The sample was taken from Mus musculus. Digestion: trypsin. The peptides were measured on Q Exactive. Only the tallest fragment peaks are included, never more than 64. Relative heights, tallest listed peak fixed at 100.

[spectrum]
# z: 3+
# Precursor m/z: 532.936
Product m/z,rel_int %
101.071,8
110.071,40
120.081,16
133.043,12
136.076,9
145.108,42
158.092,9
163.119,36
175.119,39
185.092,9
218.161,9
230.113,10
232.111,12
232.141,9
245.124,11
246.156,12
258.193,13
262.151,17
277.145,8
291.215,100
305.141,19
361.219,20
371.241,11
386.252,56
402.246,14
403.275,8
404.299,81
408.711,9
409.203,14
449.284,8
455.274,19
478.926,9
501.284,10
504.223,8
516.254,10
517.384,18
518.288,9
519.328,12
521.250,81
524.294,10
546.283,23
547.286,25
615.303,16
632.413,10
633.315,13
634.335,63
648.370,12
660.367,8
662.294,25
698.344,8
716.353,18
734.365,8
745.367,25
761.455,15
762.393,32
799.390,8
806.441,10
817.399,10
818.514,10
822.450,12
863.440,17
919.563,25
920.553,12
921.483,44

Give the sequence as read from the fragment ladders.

For the precursor at m/z 532.936 in charge state 3+, the neutral mass is 1595.786 Da.

The y ladder begins at 19.018 (water plus a proton) and is read from the C-terminus:
y1 175.119: +156.101 = R
y2 262.151: +87.032 = S
y3 361.219: +99.068 = V
y4 521.250: +160.031 = C(+57.02)
y5 634.335: +113.085 = L/I
y6 762.393: +128.058 = Q
y7 863.440: +101.047 = T
From the final y ion to the whole peptide (MH+): 733.35 = an unread stretch

Stepping through the b ions from the N-terminus, beginning from a proton (1.007):
b1 258.193: +257.186 = L/I with the terminal +144.10
b2 386.252: +128.059 = Q
b3 546.283: +160.031 = C(+57.02)
b4 633.315: +87.032 = S
b5 734.365: +101.050 = T

The peptide comes out as (+144.10)-LQC(+57.02)STTQIC(+57.02)VSR, calculated mass 1595.788 Da. The masses do not tell L from I, so that choice is not read from the ladders.

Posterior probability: 99%
Marked peaks: 521.250 = y4, 634.335 = y5, 386.252 = b2, 145.108 = intact tag, 175.119 = y1, 762.393 = y6, 745.367 = y6-17, 546.283 = b3, 361.219 = y3, 716.353 = b5-18, 262.151 = y2, 863.440 = y7, 615.303 = b4-18, 258.193 = b1, 633.315 = b4, 133.043 = imm(C(cam)), 245.124 = y2-17, 817.399 = b6-18, 518.288 = a3, 158.092 = y1-17, 504.223 = y4-17, 101.071 = imm(Q), 734.365 = b5